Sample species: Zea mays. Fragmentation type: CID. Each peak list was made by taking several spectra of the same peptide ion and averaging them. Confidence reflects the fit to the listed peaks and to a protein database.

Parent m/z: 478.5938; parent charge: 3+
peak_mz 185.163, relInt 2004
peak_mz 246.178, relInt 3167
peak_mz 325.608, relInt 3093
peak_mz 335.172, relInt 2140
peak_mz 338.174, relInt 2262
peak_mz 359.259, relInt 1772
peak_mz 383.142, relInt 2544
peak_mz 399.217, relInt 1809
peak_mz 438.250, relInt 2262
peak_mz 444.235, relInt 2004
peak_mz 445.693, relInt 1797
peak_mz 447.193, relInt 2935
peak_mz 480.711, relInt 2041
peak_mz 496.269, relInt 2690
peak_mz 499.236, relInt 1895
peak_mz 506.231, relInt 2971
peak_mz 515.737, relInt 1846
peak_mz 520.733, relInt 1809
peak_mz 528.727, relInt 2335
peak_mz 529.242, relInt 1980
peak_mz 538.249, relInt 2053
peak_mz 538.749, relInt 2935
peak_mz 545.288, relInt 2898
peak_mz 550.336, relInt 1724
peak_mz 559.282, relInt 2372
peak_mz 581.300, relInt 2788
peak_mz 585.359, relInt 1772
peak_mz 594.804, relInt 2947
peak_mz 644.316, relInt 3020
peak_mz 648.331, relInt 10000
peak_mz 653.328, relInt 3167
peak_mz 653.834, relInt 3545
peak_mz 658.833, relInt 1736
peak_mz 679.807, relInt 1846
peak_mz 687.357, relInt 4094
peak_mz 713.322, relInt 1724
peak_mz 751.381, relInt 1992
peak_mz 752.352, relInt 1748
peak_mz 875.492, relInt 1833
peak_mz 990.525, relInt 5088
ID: KDTVDKVC(cam)EIVK, near certain
Molecular formula: C61H108N16O21S
Cleavages seen: 9 of 11
Order not shown by the fragments: D2-T3, C8-E9
What each peak is:
| m/z | ion |
|---|---|
| 648.331 | y5 |
| 990.525 | y8 |
| 687.357 | b6 |
| 653.834 | y11^2 13C |
| 246.178 | y2 |
| 653.328 | y11^2 |
| 644.316 | b11^2 |
| 594.804 | b10^2 |
| 545.288 | y9^2 |
| 438.250 | y7^2 |
| 335.172 | b6-18^2 |
| 538.249 | b9^2 |
| 444.235 | b4 |
| 529.242 | b9-18^2 |
| 875.492 | y7 |
| 359.259 | y3 |